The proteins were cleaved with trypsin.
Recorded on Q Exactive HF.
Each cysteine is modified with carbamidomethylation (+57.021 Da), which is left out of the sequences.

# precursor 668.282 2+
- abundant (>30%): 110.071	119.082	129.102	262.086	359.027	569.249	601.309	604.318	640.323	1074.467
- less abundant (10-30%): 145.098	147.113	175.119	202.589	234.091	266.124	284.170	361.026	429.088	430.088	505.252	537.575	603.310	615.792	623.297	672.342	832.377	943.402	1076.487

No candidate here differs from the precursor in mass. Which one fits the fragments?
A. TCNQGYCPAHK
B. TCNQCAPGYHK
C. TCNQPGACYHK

B; TCNQCAPGYHK.

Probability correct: 99%
Annotation:
110.071,immonium H
129.102,y(1)-H2O
147.113,y(1)
234.091,a(2)
262.086,b(2)
284.170,y(2)
601.309,y(5)
672.342,y(6)
832.377,y(7)
943.402,y(8)-NH3
1074.467,y(9)